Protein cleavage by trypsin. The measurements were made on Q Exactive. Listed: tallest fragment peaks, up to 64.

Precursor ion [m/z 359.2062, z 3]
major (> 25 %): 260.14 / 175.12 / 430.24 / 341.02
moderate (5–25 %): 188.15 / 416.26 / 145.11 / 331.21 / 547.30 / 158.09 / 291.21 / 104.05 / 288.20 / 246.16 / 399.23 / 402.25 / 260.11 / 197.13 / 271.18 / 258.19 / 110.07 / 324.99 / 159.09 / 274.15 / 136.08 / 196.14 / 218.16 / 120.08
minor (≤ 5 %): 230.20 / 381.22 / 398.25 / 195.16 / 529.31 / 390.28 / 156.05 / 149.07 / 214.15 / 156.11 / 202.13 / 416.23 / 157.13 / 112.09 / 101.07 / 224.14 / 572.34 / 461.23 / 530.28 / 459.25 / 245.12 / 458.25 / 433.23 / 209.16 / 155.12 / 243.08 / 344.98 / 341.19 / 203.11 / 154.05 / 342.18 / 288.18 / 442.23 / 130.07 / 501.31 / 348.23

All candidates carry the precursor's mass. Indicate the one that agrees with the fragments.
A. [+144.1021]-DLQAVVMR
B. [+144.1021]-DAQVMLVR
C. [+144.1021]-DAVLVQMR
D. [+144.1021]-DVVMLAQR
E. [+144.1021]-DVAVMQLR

E - [+144.1021]-DVAVMQLR.

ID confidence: almost certain, 99%
Peak annotations: 175.12: y1 | 288.20: y2 | 416.26: y3 | 547.30: y4 | 274.15: y4++ | 260.14: b1 | 430.24: b3 | 529.31: b4 | 158.09: y1-NH3 | 271.18: y2-NH3 | 398.25: y3-H2O | 399.23: y3-NH3 | 530.28: y4-NH3 | 341.19: b2-H2O | 331.21: a2 | 402.25: a3 | 501.31: a4 | 260.11: MQ internal | 101.07: imm(Q) | 104.05: imm(M) | 112.09: imm(R-NH3) | 145.11: whole tag